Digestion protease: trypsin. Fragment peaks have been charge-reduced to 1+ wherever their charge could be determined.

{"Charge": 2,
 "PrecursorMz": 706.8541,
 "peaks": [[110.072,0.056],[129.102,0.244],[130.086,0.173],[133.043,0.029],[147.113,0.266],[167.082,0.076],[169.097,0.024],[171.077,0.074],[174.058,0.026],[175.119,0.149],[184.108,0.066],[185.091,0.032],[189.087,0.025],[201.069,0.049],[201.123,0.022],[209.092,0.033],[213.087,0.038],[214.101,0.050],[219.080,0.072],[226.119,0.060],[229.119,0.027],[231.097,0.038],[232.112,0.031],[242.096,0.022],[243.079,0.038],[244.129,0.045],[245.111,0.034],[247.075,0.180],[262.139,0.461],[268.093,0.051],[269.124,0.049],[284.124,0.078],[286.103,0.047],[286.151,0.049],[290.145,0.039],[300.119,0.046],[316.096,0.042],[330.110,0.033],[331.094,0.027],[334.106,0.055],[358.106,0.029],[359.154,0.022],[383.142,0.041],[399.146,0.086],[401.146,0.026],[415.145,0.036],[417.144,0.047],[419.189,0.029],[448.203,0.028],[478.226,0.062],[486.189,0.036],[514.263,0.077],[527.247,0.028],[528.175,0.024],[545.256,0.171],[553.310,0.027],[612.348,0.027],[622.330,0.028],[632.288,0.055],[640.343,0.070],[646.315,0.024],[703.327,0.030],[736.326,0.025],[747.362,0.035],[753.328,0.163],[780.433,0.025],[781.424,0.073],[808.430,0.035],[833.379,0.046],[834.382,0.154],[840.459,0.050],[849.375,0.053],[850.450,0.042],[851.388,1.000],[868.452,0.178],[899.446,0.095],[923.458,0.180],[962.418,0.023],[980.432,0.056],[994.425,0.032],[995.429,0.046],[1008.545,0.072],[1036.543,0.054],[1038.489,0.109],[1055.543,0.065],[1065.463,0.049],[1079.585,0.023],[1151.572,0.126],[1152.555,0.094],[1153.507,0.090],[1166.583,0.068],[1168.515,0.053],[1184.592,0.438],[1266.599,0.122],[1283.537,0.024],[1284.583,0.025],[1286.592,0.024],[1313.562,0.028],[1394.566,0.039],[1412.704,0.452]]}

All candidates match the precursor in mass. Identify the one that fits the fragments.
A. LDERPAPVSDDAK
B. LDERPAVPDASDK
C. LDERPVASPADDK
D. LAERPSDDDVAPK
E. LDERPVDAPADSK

It is C, LDERPVASPADDK.

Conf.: 0.99
Ions assigned:
y1-H2O	129.102
y1-NH3	130.086
y1	147.113
a2	201.123
b2	229.119
y2-H2O	244.129
y2-NH3	245.111
y2	262.139
int. PAD	284.124
y3-H2O	359.154
y4	448.203
b4	514.263
y5-H2O	527.247
y5	545.256
y6	632.288
y7	703.327
b7	781.424
a8	840.459
b8-H2O	850.450
b8	868.452
y9	899.446
a10	1008.545
b10	1036.543
y10	1055.543
b11	1151.572
y11-H2O	1166.583
y11	1184.592
b12	1266.599
parent	1412.704